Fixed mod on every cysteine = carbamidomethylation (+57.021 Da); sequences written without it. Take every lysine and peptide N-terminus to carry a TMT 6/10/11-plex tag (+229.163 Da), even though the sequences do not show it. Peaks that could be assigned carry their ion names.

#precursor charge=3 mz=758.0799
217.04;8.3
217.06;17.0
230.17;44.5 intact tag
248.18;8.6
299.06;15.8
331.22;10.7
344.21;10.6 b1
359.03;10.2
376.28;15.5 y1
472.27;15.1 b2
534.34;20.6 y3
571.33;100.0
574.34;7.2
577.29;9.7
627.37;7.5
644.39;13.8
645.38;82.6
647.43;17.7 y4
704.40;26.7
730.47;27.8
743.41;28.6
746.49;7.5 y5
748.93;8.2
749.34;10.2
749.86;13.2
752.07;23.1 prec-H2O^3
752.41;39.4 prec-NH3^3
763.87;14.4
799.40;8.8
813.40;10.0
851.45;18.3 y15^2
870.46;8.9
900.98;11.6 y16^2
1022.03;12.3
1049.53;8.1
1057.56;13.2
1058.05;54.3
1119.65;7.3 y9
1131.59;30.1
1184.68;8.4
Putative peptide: NQVTATTADGSTQVIGTK with a sodium ion in place of a proton (+21.982 Da) (unlocalised)
Probability correct: 0.40
Other contenders: n/a

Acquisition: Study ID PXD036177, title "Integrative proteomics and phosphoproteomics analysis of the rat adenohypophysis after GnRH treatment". Organism(s): Rattus norvegicus. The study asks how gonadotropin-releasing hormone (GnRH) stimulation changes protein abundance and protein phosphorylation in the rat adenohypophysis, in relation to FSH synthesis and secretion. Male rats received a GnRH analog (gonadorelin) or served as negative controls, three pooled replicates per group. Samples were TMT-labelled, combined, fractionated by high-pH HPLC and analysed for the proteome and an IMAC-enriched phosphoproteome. Adenohypophysis lysed in 8 M urea, reduced, alkylated, trypsin digested, TMT labelled, high-pH reverse-phase fractionated, IMAC phosphopeptide enrichment; EASY-nLC 1200 nanoLC coupled to Q Exactive HF-X, DDA, MaxQuant. The sample: material: adenohypophysis; multiplexed conditions: negative control and GnRH (gonadorelin) treated. Protease used: trypsin. The fragments were produced by HCD.